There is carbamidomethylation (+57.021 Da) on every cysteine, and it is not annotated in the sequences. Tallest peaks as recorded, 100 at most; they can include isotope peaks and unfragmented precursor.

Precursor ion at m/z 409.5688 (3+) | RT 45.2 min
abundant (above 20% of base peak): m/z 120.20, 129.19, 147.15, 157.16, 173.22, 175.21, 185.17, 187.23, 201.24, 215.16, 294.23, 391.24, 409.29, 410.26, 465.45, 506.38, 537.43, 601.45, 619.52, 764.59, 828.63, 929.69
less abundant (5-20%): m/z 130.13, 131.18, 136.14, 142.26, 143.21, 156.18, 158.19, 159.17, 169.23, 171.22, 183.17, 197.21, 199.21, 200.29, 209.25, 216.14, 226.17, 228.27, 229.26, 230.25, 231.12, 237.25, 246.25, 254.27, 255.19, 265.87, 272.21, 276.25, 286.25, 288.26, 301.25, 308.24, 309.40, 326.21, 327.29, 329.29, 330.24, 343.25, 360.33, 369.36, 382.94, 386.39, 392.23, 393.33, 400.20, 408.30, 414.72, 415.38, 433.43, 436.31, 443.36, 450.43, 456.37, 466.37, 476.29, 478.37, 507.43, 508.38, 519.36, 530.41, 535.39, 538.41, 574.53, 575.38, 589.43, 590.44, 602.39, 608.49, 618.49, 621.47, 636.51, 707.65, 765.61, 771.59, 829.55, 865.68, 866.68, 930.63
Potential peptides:
1. LAITGGIAHVM(ox)K | 0.99
Modifications: oxidation on M11; Molecular formula: C54H95N15O15S; Intensity explained: 30%; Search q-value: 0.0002; Observed mass: 1225.685 Da; Order not fixed by the main ion series: L1-A2, G6-I7
Interpreted peaks:
mz,ion
157.16,a2+
185.17,b2+
929.69,y9+
129.19,y1-H2O+
828.63,y8+
601.45,y5+
465.45,y9++
294.23,y2+
147.15,y1+
530.41,y4+
393.33,y3+
414.72,y8++
456.37,b5+
829.55,y8+ iso1
771.59,y7+
930.63,y9+ iso1
608.49,b7-H2O+
276.25,y2-H2O+
386.39,y7++
265.87,y4++
602.39,y5+ iso1

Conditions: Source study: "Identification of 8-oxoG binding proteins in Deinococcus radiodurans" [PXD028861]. The analysed material came from Deinococcus radiodurans R1 = ATCC 13939 = DSM 20539. Sample details: strain: R1 (ATCC 13939); material: whole-cell lysate; genotype: wild type; treatment: 8-oxoG-modified RNA bait; medium: TGY; time: harvested at OD600 0.8; extract: RNA affinity pull-down eluate. enzyme=trypsin. Dissociation method: HCD. Expect fragment mass errors of up to 0.5 m/z.